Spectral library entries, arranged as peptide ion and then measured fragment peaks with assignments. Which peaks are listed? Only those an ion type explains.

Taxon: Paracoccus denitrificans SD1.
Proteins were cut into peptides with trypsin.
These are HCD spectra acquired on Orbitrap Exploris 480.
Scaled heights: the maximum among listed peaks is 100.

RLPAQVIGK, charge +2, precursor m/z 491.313
835.513:12 (b8), 825.521:1 (y8), 807.524:2 (a8), 778.494:26 (b7),
750.498:19 (a7), 712.430:3 (y7), 648.382:3 (b6-NH3), 566.341:34 (b5),
482.799:5 (parent-NH3++), 438.281:4 (b4), 333.208:11 (b6++), 317.218:20 (y3),
283.674:20 (b5++), 270.192:3 (b2), 219.645:1 (b4++), 213.159:1 (int VI),
211.144:1 (int LP), 204.134:68 (y2), 187.108:13 (y2-NH3), 186.124:16 (y2-H2O),
185.165:10 (int VI-CO), 183.149:6 (int LP-CO), 169.097:9 (int PA), 147.113:28 (y1),
141.102:3 (int PA-CO), 130.086:13 (y1-NH3), 129.102:25 (y1-H2O), 112.087:2 (imm. R-NH3),
101.108:3 (imm. K), 101.071:9 (imm. Q), 86.097:70 (imm. L/I), 84.081:17 (imm. K-NH3),
84.045:6 (imm. Q-NH3), 72.082:100 (imm. V), 70.066:15 (imm. P)
Match confidence: secure

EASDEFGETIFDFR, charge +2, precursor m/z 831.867
1462.649:17 (y12), 1375.619:14 (y11), 1260.590:18 (y10), 1242.589:5 (y10-H2O),
1131.547:66 (y9), 1114.530:3 (y9-NH3), 1113.540:2 (y9-H2O), 984.478:100 (y8),
966.470:7 (y8-H2O), 948.358:3 (b9-H2O), 927.457:19 (y7), 909.443:1 (y7-H2O),
798.414:42 (y6), 718.273:1 (b7-H2O), 697.367:19 (y5), 661.242:6 (b6-H2O),
584.282:31 (y4), 567.256:3 (y4-NH3), 532.191:8 (b5), 514.178:18 (b5-H2O),
504.196:3 (a5), 479.175:3 (int SDEF), 437.214:15 (y3), 435.186:3 (int FGET),
403.145:9 (b4), 392.143:4 (int DEF), 385.135:25 (b4-H2O), 334.139:4 (int EFG),
332.109:21 (int SDE), 322.187:77 (y2), 314.098:7 (int SDE-H2O), 305.160:1 (y2-NH3),
288.117:6 (b3), 277.118:5 (int EF), 274.103:2 (int ASD), 270.109:12 (b3-H2O),
256.093:1 (int ASD-H2O), 249.123:1 (int EF-CO), 245.077:16 (int DE), 215.139:3 (int TI),
203.066:16 (int SD), 201.087:17 (b2), 187.071:3 (int GE), 185.056:4 (int SD-H2O),
183.076:15 (b2-H2O), 175.119:12 (y1), 175.072:3 (int SD-CO), 173.092:23 (a2),
120.081:8 (imm. F)
Match confidence: secure

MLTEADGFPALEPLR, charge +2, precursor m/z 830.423
1415.723:21 (y13), 1314.669:16 (y12), 1185.628:31 (y11), 1114.587:36 (y10),
999.561:37 (y9), 942.544:12 (y8), 795.472:100 (y7), 698.420:4 (y6),
627.376:4 (y5), 528.247:4 (b5-H2O), 514.298:10 (y4), 475.221:2 (b4),
457.209:8 (b4-H2O), 417.163:6 (int TEAD), 415.220:3 (int LTEA), 385.254:26 (y3),
346.179:13 (b3), 328.167:9 (b3-H2O), 314.171:13 (int ALE), 302.132:8 (int TEA),
245.132:22 (b2), 217.137:33 (a2), 175.119:10 (y1), 120.081:8 (imm. F)
Match confidence: secure